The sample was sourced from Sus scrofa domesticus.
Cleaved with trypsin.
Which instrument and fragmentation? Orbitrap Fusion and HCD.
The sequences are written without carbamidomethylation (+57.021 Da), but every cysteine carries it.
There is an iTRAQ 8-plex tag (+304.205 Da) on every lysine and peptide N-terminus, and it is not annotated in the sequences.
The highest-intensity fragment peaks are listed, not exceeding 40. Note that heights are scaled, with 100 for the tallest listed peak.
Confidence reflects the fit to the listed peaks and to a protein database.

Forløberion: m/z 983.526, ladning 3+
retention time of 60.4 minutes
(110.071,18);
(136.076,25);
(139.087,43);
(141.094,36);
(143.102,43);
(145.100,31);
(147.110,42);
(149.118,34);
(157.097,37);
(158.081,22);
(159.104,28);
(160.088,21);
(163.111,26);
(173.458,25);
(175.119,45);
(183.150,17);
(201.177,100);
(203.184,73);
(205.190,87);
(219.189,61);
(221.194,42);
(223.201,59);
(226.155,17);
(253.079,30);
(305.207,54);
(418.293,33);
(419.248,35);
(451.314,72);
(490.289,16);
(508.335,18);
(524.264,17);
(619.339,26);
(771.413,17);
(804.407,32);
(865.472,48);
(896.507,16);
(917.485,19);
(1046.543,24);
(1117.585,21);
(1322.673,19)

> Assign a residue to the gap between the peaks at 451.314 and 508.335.
Gap 57.021: glycine (G), residue mass 57.021.

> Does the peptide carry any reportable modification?
No reportable modification.

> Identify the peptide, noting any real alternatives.
- NAENAIEALKEYEPEMGK - high, 99%

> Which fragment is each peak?
451.314 y1
865.472 y5
419.248 b1
804.407 b5
619.339 b3
136.076 immonium Y
1046.543 b7
1117.585 b8
917.485 b6
508.335 y2
896.507 b11²⁺
490.289 b2

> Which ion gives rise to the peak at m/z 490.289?
That's b2 at m/z 490.289, in other words the first 2 residues (NA), charge 1+.